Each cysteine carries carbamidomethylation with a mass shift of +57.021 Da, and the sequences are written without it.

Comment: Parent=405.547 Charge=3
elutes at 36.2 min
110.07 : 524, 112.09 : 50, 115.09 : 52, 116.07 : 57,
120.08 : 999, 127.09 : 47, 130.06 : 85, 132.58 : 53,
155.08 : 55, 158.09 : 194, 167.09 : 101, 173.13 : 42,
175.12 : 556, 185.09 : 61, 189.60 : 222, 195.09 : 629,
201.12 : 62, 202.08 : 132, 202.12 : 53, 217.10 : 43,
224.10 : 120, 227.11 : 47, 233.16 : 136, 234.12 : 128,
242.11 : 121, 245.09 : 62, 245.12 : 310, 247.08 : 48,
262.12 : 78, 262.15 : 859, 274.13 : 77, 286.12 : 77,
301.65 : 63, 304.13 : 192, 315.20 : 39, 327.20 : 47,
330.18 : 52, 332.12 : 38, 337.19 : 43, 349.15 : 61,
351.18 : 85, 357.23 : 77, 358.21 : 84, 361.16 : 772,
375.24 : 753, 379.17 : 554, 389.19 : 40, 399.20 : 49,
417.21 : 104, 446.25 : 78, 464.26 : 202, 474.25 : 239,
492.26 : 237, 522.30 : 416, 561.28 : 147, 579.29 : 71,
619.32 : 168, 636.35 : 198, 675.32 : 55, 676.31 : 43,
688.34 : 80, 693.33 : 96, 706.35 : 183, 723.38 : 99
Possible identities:
1. HGPSLSNFLSR (0.99)
Formula: C53H83N17O16 | Monoisotopic mass: 1213.6204 Da | Matched intensity: 84% | Cleavages seen: 8 of 10
Assigned peaks: 175.12 is y1+, 262.15 is y2+, 375.24 is y3+, 522.30 is y4+, 636.35 is y5+, 723.38 is y6+, 195.09 is b2+, 379.17 is b4+, 492.26 is b5+, 579.29 is b6+, 693.33 is b7+, 158.09 is y1-NH3+, 245.12 is y2-NH3+, 357.23 is y3-H2O+, 358.21 is y3-NH3+, 619.32 is y5-NH3+, 706.35 is y6-NH3+, 274.13 is b3-H2O+, 361.16 is b4-H2O+, 474.25 is b5-H2O+, 561.28 is b6-H2O+, 675.32 is b7-H2O+, 167.09 is a2+, 351.18 is a4+, 464.26 is a5+, 127.09 is int GP-CO, 155.08 is int GP, 173.13 is int SL-CO, 185.09 is int PS, 201.12 is int SL, 202.08 is int SN, 224.10 is int GPS-H2O, 234.12 is int NF-CO, 242.11 is int GPS, 262.12 is int NF, 349.15 is int SNF, 110.07 is Imm-H, 112.09 is Imm-R-NH3, 120.08 is Imm-F

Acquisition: Sample details: run type: standard. Peptide fragmentation: HCD. The peptides are synthetic standards.